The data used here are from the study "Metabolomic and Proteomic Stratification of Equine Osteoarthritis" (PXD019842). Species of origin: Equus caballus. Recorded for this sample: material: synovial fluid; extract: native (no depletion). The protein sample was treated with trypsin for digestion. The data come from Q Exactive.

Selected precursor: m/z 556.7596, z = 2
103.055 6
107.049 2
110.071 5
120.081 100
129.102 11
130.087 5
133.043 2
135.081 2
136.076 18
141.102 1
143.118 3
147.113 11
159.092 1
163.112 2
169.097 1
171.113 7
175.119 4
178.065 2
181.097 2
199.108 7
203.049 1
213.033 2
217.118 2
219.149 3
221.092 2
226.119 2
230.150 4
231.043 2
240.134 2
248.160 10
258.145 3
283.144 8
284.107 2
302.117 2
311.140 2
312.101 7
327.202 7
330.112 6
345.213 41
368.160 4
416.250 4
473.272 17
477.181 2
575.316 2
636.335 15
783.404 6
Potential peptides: {"C[Pyro-carbamidomethyl]SVFYGAPTK": 0.75, "anything else": 0.25}
Precursor neutral mass: 1111.505 Da
Peaks accounted for:
120.081	immonium F
129.102	y1-H2O
130.087	y1-NH3
136.076	immonium Y
141.102	AP-CO internal
147.113	y1
169.097	AP internal
171.113	PT-CO internal
181.097	PT-H2O internal
199.108	PT internal
203.049	a2
213.033	b2-H2O
221.092	YG internal
226.119	GAP internal
230.150	y2-H2O
231.043	b2
248.160	y2
283.144	FY-CO internal
302.117	a3
311.140	FY internal
312.101	b3-H2O
327.202	y3-H2O
330.112	b3
345.213	y3
368.160	FYG internal
416.250	y4
473.272	y5
477.181	b4
636.335	y6
783.404	y7